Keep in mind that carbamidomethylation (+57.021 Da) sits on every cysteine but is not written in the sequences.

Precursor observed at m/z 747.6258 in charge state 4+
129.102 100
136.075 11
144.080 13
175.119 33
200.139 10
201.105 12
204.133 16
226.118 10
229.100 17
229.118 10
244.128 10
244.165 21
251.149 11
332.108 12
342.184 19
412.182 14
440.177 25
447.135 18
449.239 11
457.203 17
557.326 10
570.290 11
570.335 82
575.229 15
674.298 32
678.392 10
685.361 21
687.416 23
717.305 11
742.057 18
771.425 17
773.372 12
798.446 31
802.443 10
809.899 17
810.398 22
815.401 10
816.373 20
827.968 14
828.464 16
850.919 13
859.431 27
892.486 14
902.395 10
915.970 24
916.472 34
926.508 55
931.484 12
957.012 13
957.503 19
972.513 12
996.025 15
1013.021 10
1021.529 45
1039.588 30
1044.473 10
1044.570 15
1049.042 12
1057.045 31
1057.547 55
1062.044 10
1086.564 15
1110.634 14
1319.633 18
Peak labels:
mz,ion
204.133,y2 +GK
687.416,y6
802.443,y7 +D
931.484,y8 +E
1044.570,y9 +L
1319.633,y11 +CD
809.899,y14^2 +GNK
859.431,y15^2 +V
915.970,y16^2 +L
972.513,y17^2 +I
1086.564,y19^2 +PM
244.128,b4^2
717.305,b6 +DD
816.373,b7 +V
1044.473,b9 +PM
685.361,b12^2 +ILV
129.102,y1-18
850.919,y15-17^2
332.108,internal DTD
342.184,internal PMI
447.135,internal DTDD
810.398,y14^2 M+1
916.472,y16^2 M+1
Top hit: [Carbamyl]-VKDTDDVPMILVGNKCDLEDERVVGK (secure)
PTMs: carbamylation on the N-terminus
Chemical formula: C125H211N35O45S2
Theoretical neutral mass: 2986.4740 Da
Explained intensity: 37%
Cleavages seen: 13 of 25
Measured neutral mass: 2986.474 Da
Stretches of unproven order: V1-T4, P8-M9, G13-K15, C16-D17, E21-V24, G25-K26

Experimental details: Sample species: Homo sapiens. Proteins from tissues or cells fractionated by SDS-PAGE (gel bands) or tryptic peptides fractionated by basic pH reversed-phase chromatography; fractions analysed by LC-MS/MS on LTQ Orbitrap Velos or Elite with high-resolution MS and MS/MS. Conditions of this sample: clinical group: histologically normal; time: fetal; material: ovary; extract: basic reversed-phase peptide fractionation; method: basic reversed-phase fractionation, LTQ Orbitrap Elite; fraction: 06. For digestion, trypsin was used. These are HCD spectra.